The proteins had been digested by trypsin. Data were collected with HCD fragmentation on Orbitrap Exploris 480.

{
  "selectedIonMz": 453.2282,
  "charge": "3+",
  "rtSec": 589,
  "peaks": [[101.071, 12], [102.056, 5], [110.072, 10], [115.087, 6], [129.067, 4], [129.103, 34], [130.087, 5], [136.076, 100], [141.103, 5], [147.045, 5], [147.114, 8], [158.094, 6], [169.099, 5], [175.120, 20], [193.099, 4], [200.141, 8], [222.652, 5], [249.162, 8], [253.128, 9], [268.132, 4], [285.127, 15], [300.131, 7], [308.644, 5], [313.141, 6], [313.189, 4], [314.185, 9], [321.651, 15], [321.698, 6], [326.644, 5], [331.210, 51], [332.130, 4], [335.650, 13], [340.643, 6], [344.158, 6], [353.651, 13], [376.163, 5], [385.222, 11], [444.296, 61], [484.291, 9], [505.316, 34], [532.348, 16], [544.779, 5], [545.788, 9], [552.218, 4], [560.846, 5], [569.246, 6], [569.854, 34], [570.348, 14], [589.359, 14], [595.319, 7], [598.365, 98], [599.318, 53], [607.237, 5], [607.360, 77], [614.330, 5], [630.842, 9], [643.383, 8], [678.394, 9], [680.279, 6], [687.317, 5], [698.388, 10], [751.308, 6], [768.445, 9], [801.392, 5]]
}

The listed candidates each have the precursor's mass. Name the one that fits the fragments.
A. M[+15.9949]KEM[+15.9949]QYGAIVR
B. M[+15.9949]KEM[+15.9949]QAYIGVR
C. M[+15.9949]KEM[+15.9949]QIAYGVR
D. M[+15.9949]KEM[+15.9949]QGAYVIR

The answer is B.

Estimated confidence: 99%
Marked peaks:
  136.076 imm(Y)
  607.360 y5
  444.296 y4
  331.210 y3
  175.120 y1
  101.071 imm(Q)
  314.185 y3-NH3
  678.394 y6
  158.094 y1-NH3
  340.643 b5²⁺
  751.308 b6
  680.279 b5
  222.652 y4²⁺
  102.056 imm(E)
  376.163 b6²⁺
  687.317 b6-CH4SO
  552.218 b4
  332.130 b5-NH3²⁺
Probable second peptide in the scan: RIDVDVQTGKVK/3 at m/z 453.27, with y1 147.114, b3 385.222, b4 484.291, y5 532.348, b5 599.318, b6 698.388